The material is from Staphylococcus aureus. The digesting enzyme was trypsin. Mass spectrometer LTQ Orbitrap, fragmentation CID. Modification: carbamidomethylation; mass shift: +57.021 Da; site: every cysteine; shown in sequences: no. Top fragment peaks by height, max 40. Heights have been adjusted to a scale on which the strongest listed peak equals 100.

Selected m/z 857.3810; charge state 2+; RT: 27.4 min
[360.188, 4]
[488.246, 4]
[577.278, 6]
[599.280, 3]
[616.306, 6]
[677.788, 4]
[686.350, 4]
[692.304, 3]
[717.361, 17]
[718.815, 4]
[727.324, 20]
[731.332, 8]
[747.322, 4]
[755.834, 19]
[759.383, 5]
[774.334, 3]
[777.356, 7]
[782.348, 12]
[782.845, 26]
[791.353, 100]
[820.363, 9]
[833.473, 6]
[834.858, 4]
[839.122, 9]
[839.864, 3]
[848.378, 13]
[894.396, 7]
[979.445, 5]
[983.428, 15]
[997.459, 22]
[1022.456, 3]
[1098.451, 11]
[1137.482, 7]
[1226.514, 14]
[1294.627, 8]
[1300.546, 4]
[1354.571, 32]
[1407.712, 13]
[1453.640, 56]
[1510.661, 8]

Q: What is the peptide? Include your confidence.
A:
- HYLYDQYDQQVGAN (confidence 0.99)

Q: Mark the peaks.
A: 360.188 -> y4, 488.246 -> y5, 616.306 -> y6, 731.332 -> y7, 894.396 -> y8, 1022.456 -> y9, 1137.482 -> y10, 1300.546 -> y11, 577.278 -> b4, 692.304 -> b5, 820.363 -> b6, 983.428 -> b7, 1098.451 -> b8, 1226.514 -> b9, 1354.571 -> b10, 677.788 -> b10++, 1453.640 -> b11, 727.324 -> b11++, 1510.661 -> b12, 755.834 -> b12++, 791.353 -> b13++, 599.280 -> y6-NH3, 718.815 -> b11-NH3++, 747.322 -> b12-NH3++, 782.348 -> b13-H2O++, 782.845 -> b13-NH3++, 848.378 -> parent-H2O++

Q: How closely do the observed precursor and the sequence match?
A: Expected m/z 857.3788; deviation +2.6 ppm.

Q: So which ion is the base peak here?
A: m/z 791.353 is due to b13++, that is, the first 13 residues (HYLYDQYDQQVGA), charge 2+.